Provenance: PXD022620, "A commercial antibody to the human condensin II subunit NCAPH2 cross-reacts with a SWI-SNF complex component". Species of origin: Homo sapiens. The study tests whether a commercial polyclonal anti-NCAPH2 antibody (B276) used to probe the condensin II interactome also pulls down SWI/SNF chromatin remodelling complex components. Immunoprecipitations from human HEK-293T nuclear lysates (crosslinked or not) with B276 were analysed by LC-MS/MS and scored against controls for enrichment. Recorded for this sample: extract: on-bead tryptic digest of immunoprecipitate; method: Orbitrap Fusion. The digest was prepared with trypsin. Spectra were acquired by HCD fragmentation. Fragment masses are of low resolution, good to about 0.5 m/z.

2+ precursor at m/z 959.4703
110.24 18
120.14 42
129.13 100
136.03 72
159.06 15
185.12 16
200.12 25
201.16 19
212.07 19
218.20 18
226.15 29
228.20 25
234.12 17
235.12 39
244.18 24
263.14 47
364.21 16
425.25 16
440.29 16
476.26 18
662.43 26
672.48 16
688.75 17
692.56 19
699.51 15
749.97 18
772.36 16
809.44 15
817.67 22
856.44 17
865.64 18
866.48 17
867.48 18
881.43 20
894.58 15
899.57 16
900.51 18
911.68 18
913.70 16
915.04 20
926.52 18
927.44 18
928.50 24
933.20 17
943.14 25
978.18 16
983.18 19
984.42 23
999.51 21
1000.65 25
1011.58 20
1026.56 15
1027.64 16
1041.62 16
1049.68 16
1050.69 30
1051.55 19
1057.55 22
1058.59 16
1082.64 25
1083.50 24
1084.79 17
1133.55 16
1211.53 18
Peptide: VYLSMLEDTGFWLESK [secure]
Formula: C89H132N18O27S
Monoisotopic mass: 1916.9230 Da
Bond coverage: 7 of 15
From protein: Condensin-2 complex subunit G2 (NCAPG2, Q86XI2)
Position in protein: 842-857
Neutral mass: 1916.926 Da
Order not shown by the fragments: V1-Y2, L3-L6, D8-G10, L13-E14, S15-K16
Matched peaks: 120.14: imm(F), 129.13: y1-H2O, 136.03: imm(Y), 159.06: imm(W), 234.12: y2, 235.12: a2, 263.14: b2, 476.26: y4, 662.43: y5, 809.44: y6, 1082.64: y9, 1211.53: y10